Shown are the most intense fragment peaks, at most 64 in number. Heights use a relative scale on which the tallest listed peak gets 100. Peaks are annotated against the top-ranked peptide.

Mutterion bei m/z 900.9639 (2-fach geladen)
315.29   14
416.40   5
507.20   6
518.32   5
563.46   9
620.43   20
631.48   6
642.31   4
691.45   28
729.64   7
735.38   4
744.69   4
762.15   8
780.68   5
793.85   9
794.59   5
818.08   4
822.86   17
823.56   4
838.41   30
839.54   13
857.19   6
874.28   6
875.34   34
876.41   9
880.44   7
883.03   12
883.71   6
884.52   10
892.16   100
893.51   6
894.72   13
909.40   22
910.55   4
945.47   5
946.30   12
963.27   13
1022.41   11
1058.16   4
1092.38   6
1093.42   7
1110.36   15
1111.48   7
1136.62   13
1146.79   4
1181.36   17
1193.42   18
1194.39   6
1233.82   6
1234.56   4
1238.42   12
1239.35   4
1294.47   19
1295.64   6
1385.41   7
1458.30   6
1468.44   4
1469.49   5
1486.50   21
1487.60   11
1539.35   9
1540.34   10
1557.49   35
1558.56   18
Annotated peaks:
315.29 y3
620.43 y6
691.45 y7
838.41 y8
909.40 y9
1022.41 y10
1136.62 y11
1193.42 y12
1294.47 y13
793.85 y15++
507.20 b4
963.27 b9
1110.36 b10
1181.36 b11
1238.42 b12
1385.41 b13
1486.50 b14
1557.49 b15
762.15 b7-NH3
874.28 b8-H2O
875.34 b8-NH3
945.47 b9-H2O
946.30 b9-NH3
1092.38 b10-H2O
1093.42 b10-NH3
1468.44 b14-H2O
1469.49 b14-NH3
839.54 y8 M+1
876.41 b8-NH3 M+1
910.55 y9 M+1
1111.48 b10 M+1
1194.39 y12 M+1
1239.35 b12 M+1
1295.64 y13 M+1
1487.60 b14 M+1
1558.56 b15 M+1
Plausible peptides:
1) LTEYTGNIAFAGFTAPK	almost certain
Modifications: none
Formula: C84H125N19O25
Bonds covered: 13 of 16
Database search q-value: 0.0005
Protein: Xylulose kinase (xylB, A0A1M5ZXK1)
Location: 118-134
Protein's organism: Butyrivibrio fibrisolvens
Measured neutral mass: 1799.913 Da
Order taken from the database: L1-T2, E3-Y4, P16-K17

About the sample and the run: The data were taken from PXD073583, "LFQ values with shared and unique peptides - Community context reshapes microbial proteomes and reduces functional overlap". Experimental condition: medium: YCFA medium. The enzyme used for digestion was trypsin. Fragmentation type: CID. MS2 resolution: low (0.5 m/z tolerance).